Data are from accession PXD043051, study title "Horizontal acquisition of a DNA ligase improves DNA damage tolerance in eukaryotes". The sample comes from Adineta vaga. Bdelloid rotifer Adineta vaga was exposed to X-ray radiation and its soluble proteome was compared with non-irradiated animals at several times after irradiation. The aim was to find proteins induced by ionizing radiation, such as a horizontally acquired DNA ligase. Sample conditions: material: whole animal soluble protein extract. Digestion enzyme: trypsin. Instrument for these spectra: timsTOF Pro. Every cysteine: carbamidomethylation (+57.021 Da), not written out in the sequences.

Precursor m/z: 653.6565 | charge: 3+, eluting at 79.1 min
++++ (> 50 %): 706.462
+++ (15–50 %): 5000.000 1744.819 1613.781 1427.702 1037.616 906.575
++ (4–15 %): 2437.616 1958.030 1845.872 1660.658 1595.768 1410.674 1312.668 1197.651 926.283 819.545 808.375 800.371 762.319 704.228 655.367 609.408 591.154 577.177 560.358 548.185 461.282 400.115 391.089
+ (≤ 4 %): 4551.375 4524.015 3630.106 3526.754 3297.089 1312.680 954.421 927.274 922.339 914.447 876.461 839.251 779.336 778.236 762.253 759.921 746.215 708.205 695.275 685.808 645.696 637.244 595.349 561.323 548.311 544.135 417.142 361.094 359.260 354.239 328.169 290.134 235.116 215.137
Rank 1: ITMWDDCMSIPHLLVK [99%]
Modified residues: only the fixed ones
Calculated mass: 1957.9464 Da
Mass error: +0.6 ppm
Intensity explained: 65%
Cleavages seen: 12 of 15
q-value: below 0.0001
Measured neutral mass: 1957.948 Da
Stretches of unproven order: H12-L13, L14-K16
Assigned peaks: 215.14 b2 | 328.17 b3-H2O | 359.26 y3 | 391.09 DDC internal | 417.14 WDD internal | 548.19 MWDD internal | 560.36 PHLLV internal | 609.41 y5 | 706.46 y6 | 762.32 b6 | 819.55 y7 | 906.58 y8 | 922.34 b7 | 1037.62 y9 | 1197.65 y10 | 1312.68 y11 | 1410.67 y12-NH3 | 1427.70 y12 | 1595.77 y13-H2O | 1613.78 y13 | 1744.82 y14 | 1845.87 y15